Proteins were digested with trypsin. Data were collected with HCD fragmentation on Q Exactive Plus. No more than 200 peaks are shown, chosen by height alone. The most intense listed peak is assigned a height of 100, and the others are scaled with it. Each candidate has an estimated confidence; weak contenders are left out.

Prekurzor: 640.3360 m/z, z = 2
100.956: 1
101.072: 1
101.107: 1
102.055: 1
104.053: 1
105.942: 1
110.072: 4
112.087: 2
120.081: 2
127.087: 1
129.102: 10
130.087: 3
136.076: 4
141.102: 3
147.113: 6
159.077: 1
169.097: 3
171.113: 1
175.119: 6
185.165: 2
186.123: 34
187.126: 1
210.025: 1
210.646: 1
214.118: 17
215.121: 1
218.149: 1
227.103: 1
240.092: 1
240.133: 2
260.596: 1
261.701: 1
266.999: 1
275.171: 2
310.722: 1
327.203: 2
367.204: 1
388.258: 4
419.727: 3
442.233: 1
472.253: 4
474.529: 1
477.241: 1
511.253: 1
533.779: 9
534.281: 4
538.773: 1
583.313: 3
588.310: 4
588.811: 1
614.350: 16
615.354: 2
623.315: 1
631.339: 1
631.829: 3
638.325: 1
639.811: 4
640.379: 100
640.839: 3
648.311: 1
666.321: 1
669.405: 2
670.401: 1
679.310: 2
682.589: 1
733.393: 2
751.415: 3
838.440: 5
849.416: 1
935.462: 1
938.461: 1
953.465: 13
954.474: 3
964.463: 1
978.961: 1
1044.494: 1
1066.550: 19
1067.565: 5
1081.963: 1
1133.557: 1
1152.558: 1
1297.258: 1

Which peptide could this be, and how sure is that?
{"NVLDSHPELGAK": "very strong, 99%"}

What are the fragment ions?
K immonium (101.107); E immonium (102.055); H immonium (110.072); y1-18 (129.102); y1-17 (130.087); y1 (147.113); internal LG (171.113); a2 (186.123); a2 M+1 (187.126); b2 (214.118); b2 M+1 (215.121); y2 (218.149); internal PE (227.103); y3 (275.171); b3 (327.203); y7-18^2+ (367.204); y4 (388.258); y8^2+ (419.727); b4 (442.233); y9^2+ (477.241); b5-18 (511.253); y10^2+ (533.779); y10^2+ M+1 (534.281); y11^2+ (583.313); y6 (614.350); y6 M+1 (615.354); a6 (638.325); b6-18 (648.311); b6 (666.321); y7-18 (733.393); y7 (751.415); y8 (838.440); y9-18 (935.462); y9 (953.465); y9 M+1 (954.474); y10 (1066.550); b11 (1133.557)

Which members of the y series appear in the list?
y1, y2, y3, y4, y6, y7, y8, y9, y10 and y11.